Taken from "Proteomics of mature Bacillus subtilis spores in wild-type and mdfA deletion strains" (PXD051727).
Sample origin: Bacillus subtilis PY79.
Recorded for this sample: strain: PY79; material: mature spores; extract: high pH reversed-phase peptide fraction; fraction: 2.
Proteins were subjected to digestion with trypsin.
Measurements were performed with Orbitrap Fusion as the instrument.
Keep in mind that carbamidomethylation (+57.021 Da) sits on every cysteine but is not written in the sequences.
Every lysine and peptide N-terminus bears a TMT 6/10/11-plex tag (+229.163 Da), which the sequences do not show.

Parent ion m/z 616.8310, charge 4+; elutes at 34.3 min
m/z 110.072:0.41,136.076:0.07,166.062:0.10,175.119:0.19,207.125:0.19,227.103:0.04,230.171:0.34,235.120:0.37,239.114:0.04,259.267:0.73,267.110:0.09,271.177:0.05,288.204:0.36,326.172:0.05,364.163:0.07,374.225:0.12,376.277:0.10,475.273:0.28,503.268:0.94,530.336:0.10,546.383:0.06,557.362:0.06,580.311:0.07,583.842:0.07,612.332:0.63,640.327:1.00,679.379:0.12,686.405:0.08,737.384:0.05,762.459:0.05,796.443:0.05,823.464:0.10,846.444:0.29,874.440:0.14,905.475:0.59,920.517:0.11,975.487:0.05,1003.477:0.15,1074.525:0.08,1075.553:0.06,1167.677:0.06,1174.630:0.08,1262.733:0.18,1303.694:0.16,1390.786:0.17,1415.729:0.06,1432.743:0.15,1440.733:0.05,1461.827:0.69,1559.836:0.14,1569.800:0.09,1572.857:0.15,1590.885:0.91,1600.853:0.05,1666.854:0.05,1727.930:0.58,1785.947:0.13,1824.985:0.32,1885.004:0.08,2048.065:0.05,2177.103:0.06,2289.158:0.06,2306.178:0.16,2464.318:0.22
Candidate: GSEHPHEAQKPEVYELR, almost certain
Modified residues: only the fixed ones; Formula: C103[13C]8H172N28[15N]2O33; Calculated mass: 2463.2912 Da; Source protein: Large ribosomal subunit protein uL13 (rplM, P70974); Protein positions: 128-144; Organism: Bacillus subtilis; Precursor neutral mass: 2463.295 Da
Assigned peaks: 640.327 is b4 | 503.268 is b3 | 1590.885 is y11 | 1461.827 is y10 | 612.332 is prec-18(4+) | 905.475 is y7 | 1727.930 is y12 | 110.072 is imm. H | 235.120 is internal HP | 288.204 is y2 | 230.171 is tag ion | 1824.985 is y13 | 846.444 is a6 | 475.273 is a3 | 2464.318 is prec | 207.125 is internal HP-28 | 175.119 is y1 | 1262.733 is y8 | 1390.786 is y9 | 1572.857 is y11-18 | 1003.477 is b7 | 874.440 is b6 | 1559.836 is b10 | 1785.947 is b12 | 679.379 is y5 | 374.225 is b2 | 920.517 is internal PHEAQK | 267.110 is internal EH | 1074.525 is b8 | 1885.004 is b13 | 686.405 is internal EAQK | 580.311 is y4 | 136.076 is imm. Y | 364.163 is internal EHP | 2177.103 is b15 | 557.362 is internal AQK | 271.177 is y2-17 | 737.384 is b5 | 2048.065 is b14 | 975.487 is a7 | 326.172 is internal PEV | 239.114 is internal EH-28 | 227.103 is internal PE